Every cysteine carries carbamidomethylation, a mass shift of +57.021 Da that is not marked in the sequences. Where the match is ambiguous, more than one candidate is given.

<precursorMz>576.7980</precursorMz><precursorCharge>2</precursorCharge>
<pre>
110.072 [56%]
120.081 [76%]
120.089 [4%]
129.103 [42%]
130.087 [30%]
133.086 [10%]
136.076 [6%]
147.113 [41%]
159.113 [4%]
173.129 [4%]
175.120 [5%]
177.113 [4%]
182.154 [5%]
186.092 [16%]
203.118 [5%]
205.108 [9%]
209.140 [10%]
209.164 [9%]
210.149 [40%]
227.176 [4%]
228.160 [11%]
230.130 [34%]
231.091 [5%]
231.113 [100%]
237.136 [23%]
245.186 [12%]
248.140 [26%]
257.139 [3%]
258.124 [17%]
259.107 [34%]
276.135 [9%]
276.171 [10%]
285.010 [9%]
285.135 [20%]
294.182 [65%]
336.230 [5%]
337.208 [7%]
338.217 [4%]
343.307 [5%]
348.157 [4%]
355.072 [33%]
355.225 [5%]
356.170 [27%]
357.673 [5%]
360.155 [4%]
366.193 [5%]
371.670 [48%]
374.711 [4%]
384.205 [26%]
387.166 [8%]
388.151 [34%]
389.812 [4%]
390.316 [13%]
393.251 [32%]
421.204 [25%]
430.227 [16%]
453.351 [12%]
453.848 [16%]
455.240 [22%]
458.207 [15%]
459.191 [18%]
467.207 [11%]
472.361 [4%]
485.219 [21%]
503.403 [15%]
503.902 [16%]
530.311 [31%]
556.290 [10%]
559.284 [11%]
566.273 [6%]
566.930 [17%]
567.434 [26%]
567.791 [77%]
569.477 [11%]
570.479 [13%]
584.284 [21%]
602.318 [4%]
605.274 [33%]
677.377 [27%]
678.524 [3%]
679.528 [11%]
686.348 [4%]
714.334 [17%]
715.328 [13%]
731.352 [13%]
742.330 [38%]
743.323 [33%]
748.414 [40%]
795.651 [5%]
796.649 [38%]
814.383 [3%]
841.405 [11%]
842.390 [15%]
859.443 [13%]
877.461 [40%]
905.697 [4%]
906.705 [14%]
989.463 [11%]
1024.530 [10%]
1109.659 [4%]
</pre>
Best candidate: QFEAFHVFK (prob. 0.99)
Mods: none | Theoretical neutral mass: 1151.5764 Da | Error: +4.4 ppm
Peak labels: parent-18^2 (567.791), imm(F) (120.081), y2 (294.182), imm(H) (110.072), b6-18^2 (371.670), y1-18 (129.103), y1 (147.113), y7 (877.461), y6 (748.414), b6-18 (742.330), b3-17 (388.151), b2-17 (259.107), b6-17 (743.323), b5-18 (605.274), y3 (393.251), y4 (530.311), y1-17 (130.087), y5 (677.377), internal-AFH (356.170), internal-FHV (384.205), a2 (248.140), b7-18^2 (421.204), internal-HV (237.136), internal-AFHV (455.240), internal-EAFH (485.219), internal-FH (285.135), b4-17 (459.191), b2-18 (258.124), y7-18^2 (430.227), b7-17 (842.390), b4-18 (458.207), y7-18 (859.443), b8-17 (989.463), b7-18 (841.405), internal-HV-28 (209.140), y2-18 (276.171), y8 (1024.530), b2 (276.135), b3-18 (387.166), y6^2 (374.711), internal-FEA (348.157), internal-FH-28 (257.139)

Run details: Sampled organism(s): Homo sapiens. Peptides were fragmented with HCD.